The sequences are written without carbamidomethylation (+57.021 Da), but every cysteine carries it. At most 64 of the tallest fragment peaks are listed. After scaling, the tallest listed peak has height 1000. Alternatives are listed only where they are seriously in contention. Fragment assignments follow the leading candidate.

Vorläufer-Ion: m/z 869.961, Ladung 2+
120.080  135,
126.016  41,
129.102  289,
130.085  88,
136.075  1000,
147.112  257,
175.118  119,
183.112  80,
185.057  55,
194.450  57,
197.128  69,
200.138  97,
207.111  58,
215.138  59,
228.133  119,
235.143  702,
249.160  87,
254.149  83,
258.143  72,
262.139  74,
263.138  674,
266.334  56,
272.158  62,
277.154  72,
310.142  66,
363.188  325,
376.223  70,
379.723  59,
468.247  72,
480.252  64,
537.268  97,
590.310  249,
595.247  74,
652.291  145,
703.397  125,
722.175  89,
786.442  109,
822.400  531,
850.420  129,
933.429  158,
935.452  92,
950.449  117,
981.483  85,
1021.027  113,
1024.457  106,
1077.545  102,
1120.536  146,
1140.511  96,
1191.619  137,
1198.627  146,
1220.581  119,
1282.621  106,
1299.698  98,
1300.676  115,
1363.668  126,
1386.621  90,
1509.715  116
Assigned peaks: 147.112 (y1); 262.139 (y2); 363.188 (y3); 590.310 (y5); 703.397 (y6); 850.420 (y7); 1077.545 (y9); 1191.619 (y10); 1363.668 (y12); 263.138 (b2); 376.223 (b3); 129.102 (y1-H2O); 130.085 (y1-NH3); 235.143 (a2); 197.128 (LT-H2O internal); 200.138 (NL-CO internal); 215.138 (LT internal); 228.133 (NL internal); 249.160 (YL-CO internal); 277.154 (YL internal); 136.075 (immonium Y)
Ranked matches:
1) VYLTANNLM[+15.9949]LNITDK - high
Modifications: oxidation on M9; Chemical formula: C76H127N19O25S; Monoisotopic mass: 1737.8971 Da; Backbone bonds with an ion: 10 of 14; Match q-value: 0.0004; Measured neutral mass: 1737.907 Da

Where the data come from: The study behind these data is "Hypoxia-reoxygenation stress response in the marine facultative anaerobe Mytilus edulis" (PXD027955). Organism(s): Mytilus edulis. Sample details: material: digestive gland mitochondria; extract: phosphoprotein enrichment; treatment: normoxic control. The proteins had been digested by trypsin. Acquisition was done on Q Exactive.